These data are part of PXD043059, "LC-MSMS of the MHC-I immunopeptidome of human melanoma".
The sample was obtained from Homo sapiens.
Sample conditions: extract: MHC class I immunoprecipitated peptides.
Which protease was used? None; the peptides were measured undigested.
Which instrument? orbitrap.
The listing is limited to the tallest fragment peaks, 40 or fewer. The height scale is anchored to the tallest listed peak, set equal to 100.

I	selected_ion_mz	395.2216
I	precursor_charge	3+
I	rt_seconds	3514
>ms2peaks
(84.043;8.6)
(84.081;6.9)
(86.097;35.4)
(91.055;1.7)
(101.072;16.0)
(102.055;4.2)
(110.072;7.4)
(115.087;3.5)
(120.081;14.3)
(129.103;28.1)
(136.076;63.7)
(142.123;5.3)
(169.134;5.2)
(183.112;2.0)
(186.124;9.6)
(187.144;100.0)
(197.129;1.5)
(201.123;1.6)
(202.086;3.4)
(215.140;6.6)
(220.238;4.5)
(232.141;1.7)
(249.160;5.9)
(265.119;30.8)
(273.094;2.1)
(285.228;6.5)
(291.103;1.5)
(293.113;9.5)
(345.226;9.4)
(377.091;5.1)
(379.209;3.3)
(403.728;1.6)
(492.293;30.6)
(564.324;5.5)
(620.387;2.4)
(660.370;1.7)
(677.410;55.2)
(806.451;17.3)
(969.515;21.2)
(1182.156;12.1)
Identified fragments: 345.226 [y3], 492.293 [y4], 620.387 [y5], 677.410 [y6], 806.451 [y7], 403.728 [y7(2+)], 969.515 [y8], 215.140 [b2], 197.129 [b2-H2O], 187.144 [a2], 186.124 [int GK], 265.119 [int YE-CO], 293.113 [int YE], 84.043 [immonium E-H2O], 84.081 [immonium K-NH3], 86.097 [immonium L/I], 102.055 [immonium E], 120.081 [immonium F], 136.076 [immonium Y]
Potential peptides: {"TIYEGKFGRL": "high"}
Modifications: none | Error: +2.8 ppm | Share of listed intensity explained: 78% | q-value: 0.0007 | Species: Homo sapiens | Neutral mass: 1182.643 Da